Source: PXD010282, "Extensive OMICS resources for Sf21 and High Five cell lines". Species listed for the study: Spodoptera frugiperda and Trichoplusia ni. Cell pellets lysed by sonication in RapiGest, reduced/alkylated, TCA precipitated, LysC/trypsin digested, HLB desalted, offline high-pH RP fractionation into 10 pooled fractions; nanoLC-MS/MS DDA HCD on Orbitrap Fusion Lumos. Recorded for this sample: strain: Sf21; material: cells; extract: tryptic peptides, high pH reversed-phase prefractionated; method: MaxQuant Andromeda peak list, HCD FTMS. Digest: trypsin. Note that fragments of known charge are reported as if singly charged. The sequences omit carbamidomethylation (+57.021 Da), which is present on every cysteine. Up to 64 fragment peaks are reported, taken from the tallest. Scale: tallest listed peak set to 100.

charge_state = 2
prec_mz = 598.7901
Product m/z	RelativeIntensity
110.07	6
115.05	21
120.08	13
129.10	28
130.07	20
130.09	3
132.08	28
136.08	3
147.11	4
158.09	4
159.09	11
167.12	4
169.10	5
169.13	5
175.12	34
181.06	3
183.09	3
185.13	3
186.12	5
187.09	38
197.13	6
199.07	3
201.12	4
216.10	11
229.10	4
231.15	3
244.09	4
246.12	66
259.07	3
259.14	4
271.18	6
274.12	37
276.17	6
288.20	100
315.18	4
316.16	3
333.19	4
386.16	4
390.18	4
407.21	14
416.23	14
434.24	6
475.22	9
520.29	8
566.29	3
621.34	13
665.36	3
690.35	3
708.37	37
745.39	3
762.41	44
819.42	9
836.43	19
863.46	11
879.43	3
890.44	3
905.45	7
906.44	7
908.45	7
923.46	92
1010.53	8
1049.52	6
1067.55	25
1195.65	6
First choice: SWSQSTIMTR
ID confidence: secure, 99%
Monoisotopic mass: 1195.5656 Da | Precursor error: +0.1 ppm | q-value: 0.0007 | Observed mass: 1195.566 Da | Residues whose order the peaks leave open: S1-W2
Annotation:
| m/z | ion |
|---|---|
| 175.12 | y1 |
| 276.17 | y2 |
| 407.21 | y3 |
| 520.29 | y4 |
| 621.34 | y5 |
| 708.37 | y6 |
| 836.43 | y7 |
| 923.46 | y8 |
| 274.12 | b2 |
| 158.09 | y1-NH3 |
| 259.14 | y2-NH3 |
| 390.18 | y3-NH3 |
| 690.35 | y6-H2O |
| 905.45 | y8-H2O |
| 906.44 | y8-NH3 |
| 246.12 | a2 |
| 216.10 | internal SQ |
| 159.09 | Imm-W |